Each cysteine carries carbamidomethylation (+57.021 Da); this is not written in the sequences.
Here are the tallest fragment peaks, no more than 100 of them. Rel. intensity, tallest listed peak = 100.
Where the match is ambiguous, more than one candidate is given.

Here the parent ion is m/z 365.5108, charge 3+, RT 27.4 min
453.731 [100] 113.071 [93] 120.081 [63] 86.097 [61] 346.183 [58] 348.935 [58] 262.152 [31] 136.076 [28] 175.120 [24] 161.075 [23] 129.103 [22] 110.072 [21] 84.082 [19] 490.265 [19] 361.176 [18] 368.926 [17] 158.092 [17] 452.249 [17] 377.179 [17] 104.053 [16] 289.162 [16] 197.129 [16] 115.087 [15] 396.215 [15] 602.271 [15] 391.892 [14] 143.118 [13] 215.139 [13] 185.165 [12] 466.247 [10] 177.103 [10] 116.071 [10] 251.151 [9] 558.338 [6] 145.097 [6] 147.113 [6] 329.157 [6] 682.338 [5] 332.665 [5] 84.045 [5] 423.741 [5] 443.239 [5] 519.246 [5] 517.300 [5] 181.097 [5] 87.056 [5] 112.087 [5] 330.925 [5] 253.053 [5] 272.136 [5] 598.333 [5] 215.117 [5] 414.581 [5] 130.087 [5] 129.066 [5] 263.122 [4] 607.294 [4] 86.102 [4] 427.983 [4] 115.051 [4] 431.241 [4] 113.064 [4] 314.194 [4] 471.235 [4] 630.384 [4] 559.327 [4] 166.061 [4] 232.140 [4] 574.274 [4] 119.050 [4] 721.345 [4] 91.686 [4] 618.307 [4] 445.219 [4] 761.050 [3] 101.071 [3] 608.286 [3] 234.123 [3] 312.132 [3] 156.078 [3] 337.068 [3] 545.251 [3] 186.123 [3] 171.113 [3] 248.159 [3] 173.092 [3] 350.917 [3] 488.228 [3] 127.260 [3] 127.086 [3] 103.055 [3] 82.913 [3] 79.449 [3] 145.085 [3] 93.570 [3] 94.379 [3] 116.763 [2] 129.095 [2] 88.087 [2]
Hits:
  GMDR(me2)GGFGGGR | very likely
Elemental formula: C44H71N17O14S
Calculated mass: 1093.5087 Da
Mass error: +1.7 ppm
Intensity explained: 34%
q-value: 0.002
Organism: Homo sapiens
Residues whose order the peaks leave open: none
Assignments: y1 175.12; y2 232.14; y3 289.16; y3^2+ 145.09; y4 346.18; y7 607.29; y8^2+ 396.22; y9^2+ 453.73; y10^2+ 519.25; b4 488.23; b5 545.25; b6 602.27; y1-17 158.09; y2-17 215.12; y3-17 272.14; y4-17 329.16; y9-17^2+ 445.22; a2 161.08; a6 574.27; imm(M) 104.05; imm(R-17) 112.09; imm(F) 120.08

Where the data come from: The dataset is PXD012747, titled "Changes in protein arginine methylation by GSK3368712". Sampled organism(s): Homo sapiens. Digestion enzyme: trypsin. Fragmentation = HCD.